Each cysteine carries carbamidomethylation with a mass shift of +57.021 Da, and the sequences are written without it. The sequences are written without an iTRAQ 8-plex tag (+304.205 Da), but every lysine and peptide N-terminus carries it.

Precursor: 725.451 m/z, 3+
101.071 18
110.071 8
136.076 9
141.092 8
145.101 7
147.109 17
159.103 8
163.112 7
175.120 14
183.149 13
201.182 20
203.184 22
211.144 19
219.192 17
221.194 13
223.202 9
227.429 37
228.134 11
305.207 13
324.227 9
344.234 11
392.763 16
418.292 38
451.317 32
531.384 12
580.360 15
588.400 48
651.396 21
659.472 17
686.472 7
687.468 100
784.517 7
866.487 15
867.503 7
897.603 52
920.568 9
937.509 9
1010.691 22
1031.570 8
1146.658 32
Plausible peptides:
* LLGVPIIVQASQAEK [high]
Modified residues: only the fixed ones; Monoisotopic mass: 2173.3296 Da; Share of listed intensity explained: 59%; Order not shown by the fragments: V8-A10, S11-Q12
Ion assignments:
mz,ion
101.071,imm(Q)
183.149,internal PI-CO
211.144,internal PI
228.134,internal VQ
324.227,internal PII
418.292,b1
451.317,y1
531.384,b2
580.360,y2
588.400,b3
651.396,y3
659.472,a4
687.468,b4
784.517,b5
866.487,y5
897.603,b6
1010.691,b7

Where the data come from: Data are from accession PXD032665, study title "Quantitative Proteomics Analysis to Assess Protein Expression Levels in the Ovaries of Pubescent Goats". Sample source (organism): Capra hircus. The sample: strain: Anhui white goat; material: ovary; itraq mix: prepubertal and pubertal ovaries. Protein cleavage by trypsin. The instrument in this experiment was Q Exactive HF.